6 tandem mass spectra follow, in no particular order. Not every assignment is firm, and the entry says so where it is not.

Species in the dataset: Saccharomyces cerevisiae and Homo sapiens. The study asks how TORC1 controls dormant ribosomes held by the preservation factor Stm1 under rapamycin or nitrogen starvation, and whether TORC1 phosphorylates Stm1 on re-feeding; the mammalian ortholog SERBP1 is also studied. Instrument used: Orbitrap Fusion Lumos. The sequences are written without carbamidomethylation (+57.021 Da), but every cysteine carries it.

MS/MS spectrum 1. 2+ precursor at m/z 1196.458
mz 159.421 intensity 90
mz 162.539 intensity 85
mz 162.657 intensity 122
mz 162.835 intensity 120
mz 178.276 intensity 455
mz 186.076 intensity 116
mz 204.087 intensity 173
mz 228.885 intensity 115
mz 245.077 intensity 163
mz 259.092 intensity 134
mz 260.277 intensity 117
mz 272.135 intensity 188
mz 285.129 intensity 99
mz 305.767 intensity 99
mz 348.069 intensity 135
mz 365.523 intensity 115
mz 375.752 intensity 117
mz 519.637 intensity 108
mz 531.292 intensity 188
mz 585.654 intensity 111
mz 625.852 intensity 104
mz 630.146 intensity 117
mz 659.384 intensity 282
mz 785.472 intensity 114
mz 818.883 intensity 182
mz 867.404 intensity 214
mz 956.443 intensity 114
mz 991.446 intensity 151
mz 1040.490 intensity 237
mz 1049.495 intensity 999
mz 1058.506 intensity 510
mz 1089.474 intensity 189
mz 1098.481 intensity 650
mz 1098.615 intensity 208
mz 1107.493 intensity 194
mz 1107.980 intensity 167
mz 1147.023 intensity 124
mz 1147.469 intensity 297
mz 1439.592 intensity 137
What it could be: unknown

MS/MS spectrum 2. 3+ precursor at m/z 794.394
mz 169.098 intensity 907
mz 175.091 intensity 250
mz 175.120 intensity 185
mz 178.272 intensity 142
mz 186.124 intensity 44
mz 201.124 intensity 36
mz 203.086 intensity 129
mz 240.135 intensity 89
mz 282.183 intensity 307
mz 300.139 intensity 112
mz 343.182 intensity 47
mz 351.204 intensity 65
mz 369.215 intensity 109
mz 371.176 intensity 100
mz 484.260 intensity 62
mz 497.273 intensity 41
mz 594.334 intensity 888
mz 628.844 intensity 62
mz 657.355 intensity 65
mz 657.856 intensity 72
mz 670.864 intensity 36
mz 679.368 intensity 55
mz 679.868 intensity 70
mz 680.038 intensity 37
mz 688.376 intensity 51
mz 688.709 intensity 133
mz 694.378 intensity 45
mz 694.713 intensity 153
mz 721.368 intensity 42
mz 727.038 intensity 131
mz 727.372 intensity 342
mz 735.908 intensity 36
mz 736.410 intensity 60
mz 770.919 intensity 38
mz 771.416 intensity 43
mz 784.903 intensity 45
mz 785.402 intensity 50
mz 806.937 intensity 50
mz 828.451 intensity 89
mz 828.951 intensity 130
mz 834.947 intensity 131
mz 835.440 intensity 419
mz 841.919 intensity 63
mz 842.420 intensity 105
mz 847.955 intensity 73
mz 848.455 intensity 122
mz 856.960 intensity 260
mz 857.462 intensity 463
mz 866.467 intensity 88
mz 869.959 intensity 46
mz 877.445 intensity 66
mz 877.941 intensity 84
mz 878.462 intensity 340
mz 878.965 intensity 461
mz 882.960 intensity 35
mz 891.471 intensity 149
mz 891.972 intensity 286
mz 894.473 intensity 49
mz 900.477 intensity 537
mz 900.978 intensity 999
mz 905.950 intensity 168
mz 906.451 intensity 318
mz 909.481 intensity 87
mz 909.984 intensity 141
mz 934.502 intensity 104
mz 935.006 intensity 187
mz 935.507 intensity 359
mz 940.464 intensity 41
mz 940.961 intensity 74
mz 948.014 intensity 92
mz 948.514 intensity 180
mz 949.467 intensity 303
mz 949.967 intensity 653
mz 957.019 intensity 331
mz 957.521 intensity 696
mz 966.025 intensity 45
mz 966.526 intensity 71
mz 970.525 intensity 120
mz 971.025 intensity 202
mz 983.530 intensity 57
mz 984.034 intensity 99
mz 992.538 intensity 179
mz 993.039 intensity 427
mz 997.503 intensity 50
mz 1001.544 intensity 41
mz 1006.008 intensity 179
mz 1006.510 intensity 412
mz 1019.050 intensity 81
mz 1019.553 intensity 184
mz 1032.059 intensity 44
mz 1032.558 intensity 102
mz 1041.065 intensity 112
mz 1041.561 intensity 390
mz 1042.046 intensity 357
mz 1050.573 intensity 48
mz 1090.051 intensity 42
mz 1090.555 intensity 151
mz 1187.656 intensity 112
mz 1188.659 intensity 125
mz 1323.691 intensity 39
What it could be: {"MAPALSGANLTS[Phospho]PRVPLSAYER": "98%"}
Monoisotopic mass: 2380.1610 Da
Explained intensity: 57%
Assigned peaks: 175.091 a2+ | 175.120 y1+ | 203.086 b2+ | 240.135 int(APA) | 282.183 int(PAL) | 300.139 b3+ | 343.182 a4+ | 369.215 int(PALS) | 371.176 b4+ | 484.260 b5+ | 497.273 int(PALSGA) | 594.334 y10++ | 628.844 y11-H3PO4++ | 679.368 y12-H3PO4++ | 679.868 y12-H3PO4++ iso1 | 727.038 y20+++ | 735.908 y13-H3PO4++ | 736.410 y13-H3PO4++ iso1 | 784.903 y13++ | 785.402 y13++ iso1 | 828.451 y15-H3PO4++ | 828.951 y15-H3PO4++ iso1 | 835.440 y7+ | 841.919 y14++ | 842.420 y14++ iso1 | 856.960 y16-H3PO4++ | 857.462 y16-H3PO4++ iso1 | 877.445 y15++ | 877.941 y15++ iso1 | 900.477 y17-H3PO4++ | 900.978 y17-H3PO4++ iso1 | 905.950 y16++ | 906.451 y16++ iso1 | 934.502 y8+ | 940.464 y17-H2O++ | 940.961 y17-NH3++ | 949.467 y17++ | 949.967 y17++ iso1 | 957.019 y18-H3PO4++ | 957.521 y18-H3PO4++ iso1 | 992.538 y19-H3PO4++ | 997.503 y18-NH3++ | 1006.008 y18++ | 1006.510 y18++ iso1 | 1041.065 y20-H3PO4++ | 1090.051 y20++ | 1187.656 y10+ | 1188.659 y10+ iso1

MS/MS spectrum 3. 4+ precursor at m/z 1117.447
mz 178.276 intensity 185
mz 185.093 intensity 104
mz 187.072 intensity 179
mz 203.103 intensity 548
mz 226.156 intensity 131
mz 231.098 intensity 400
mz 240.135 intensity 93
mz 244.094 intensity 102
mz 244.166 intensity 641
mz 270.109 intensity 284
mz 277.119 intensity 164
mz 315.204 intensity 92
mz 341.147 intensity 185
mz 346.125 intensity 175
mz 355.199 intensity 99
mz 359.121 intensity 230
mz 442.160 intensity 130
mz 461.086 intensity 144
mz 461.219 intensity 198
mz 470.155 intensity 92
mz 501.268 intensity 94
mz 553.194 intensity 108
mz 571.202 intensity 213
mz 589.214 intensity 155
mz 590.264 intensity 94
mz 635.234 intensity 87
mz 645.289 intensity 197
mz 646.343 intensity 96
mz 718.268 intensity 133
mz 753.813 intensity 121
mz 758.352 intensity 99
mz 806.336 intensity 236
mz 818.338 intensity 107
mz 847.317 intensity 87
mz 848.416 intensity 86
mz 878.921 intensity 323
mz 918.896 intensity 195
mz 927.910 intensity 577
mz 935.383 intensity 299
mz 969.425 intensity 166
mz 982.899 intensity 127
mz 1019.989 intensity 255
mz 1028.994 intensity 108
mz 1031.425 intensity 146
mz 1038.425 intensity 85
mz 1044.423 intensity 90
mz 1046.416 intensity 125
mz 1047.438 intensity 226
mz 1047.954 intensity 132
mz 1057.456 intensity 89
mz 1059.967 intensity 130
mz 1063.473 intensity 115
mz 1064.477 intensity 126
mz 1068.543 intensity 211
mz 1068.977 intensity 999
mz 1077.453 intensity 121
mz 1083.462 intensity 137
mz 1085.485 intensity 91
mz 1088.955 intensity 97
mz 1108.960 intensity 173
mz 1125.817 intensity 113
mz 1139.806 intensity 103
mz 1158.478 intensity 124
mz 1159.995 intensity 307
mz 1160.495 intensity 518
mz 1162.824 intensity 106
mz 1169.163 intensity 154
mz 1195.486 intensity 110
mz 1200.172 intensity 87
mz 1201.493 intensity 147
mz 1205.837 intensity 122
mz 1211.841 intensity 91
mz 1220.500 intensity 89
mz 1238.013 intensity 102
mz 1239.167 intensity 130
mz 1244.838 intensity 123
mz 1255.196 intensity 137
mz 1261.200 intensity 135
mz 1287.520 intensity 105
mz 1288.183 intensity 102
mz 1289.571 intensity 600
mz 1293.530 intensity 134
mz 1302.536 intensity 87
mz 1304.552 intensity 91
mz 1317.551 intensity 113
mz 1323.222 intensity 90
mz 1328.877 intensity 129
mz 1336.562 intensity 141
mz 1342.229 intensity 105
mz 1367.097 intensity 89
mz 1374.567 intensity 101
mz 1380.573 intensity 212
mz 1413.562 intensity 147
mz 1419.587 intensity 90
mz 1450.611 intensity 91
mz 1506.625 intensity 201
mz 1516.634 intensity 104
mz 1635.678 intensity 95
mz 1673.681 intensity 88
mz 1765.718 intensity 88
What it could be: unidentified

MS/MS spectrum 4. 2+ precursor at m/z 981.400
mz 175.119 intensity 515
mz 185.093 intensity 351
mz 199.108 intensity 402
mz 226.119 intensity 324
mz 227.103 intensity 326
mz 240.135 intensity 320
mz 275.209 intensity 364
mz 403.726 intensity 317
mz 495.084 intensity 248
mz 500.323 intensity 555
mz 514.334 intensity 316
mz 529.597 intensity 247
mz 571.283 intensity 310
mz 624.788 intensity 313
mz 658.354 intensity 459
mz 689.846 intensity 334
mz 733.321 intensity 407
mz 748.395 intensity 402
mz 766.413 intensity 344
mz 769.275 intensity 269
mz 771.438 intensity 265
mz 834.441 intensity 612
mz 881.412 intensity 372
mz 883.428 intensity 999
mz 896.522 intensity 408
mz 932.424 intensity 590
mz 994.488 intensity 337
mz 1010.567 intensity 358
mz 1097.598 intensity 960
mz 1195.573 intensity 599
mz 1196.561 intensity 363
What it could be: unknown

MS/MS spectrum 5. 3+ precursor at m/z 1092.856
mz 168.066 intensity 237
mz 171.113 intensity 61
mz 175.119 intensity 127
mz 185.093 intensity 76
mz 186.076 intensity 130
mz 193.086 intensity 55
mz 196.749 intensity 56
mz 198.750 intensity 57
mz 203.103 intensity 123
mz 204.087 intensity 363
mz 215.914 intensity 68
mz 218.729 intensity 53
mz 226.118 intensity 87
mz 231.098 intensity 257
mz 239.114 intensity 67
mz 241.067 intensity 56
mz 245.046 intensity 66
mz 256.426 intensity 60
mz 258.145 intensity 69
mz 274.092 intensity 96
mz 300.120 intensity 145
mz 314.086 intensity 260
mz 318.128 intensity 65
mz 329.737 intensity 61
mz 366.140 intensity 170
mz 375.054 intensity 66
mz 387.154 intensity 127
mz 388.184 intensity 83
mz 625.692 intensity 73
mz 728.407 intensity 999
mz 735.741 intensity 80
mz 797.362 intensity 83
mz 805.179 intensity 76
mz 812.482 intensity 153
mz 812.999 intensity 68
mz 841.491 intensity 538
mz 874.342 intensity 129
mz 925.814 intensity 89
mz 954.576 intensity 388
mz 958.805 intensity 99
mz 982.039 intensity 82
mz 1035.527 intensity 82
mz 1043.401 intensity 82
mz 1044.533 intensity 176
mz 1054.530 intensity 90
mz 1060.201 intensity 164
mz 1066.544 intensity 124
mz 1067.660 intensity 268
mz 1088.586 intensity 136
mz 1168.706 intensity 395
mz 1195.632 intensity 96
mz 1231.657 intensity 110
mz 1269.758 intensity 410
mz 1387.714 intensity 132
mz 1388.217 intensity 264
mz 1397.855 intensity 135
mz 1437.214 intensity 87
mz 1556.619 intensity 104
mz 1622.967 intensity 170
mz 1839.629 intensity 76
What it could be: {"TESSPSEASQHSMQS[Phospho]PQKTTLILPTQQVR": "65%", "TESSPSEASQHS[Phospho]MQSPQKTTLILPTQQVR": "15%", "TESSPSEAS[Phospho]QHSMQSPQKTTLILPTQQVR": "15%"}
Assigned peaks, taking the likeliest candidate: 175.119 y1+ | 185.093 int(SP) | 203.103 a2+ | 226.118 int(PQ) | 231.098 b2+ | 300.120 b3-H2O+ | 318.128 b3+ | 387.154 b4-H2O+ | 728.407 y6+ | 841.491 y7+ | 954.576 y8+ | 1060.201 parent-H3PO4+++ | 1067.660 y9+ | 1168.706 y10+ | 1195.632 y21-H3PO4++ | 1269.758 y11+ | 1387.714 y25-H3PO4++ | 1388.217 y25-H3PO4++ iso1 | 1397.855 y12+ | 1556.619 b15-H3PO4+ | 1622.967 y14+

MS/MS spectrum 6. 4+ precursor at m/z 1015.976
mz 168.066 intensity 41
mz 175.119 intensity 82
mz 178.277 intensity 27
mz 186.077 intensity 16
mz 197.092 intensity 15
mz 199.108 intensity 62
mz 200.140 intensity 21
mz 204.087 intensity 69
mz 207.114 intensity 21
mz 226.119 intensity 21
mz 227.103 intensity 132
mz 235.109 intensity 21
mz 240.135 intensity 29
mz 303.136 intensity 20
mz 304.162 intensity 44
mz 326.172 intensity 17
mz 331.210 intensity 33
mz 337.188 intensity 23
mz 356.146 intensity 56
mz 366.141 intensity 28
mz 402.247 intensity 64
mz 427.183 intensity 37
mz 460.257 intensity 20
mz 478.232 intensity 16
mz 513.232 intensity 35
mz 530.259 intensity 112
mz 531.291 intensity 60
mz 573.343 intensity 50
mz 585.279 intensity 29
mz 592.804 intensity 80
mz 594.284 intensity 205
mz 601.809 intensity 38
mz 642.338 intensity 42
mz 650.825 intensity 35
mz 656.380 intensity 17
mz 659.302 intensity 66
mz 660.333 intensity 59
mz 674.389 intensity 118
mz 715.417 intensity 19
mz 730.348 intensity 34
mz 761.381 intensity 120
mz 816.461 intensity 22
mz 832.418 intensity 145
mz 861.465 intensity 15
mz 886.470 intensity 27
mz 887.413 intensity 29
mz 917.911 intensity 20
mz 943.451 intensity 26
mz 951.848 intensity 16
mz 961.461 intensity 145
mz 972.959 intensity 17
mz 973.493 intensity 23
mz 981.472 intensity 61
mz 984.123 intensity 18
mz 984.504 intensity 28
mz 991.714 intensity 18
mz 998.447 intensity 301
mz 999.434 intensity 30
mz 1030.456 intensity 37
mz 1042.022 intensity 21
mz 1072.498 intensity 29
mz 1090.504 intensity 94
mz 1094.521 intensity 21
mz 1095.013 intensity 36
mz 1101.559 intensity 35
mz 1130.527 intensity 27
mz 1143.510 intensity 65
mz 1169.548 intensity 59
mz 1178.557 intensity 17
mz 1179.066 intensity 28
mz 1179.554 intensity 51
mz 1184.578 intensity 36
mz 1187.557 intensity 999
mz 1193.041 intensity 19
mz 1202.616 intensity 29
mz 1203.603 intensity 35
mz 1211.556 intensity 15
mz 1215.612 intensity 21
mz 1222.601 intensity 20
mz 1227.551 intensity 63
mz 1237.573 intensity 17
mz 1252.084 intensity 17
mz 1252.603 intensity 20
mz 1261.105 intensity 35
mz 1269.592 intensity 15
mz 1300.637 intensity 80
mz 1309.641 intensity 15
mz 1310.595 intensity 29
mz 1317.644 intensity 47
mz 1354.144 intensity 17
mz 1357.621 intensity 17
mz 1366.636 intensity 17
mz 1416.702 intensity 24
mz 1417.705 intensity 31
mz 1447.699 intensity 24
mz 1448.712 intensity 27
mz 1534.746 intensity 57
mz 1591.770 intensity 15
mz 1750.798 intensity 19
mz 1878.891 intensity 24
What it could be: none found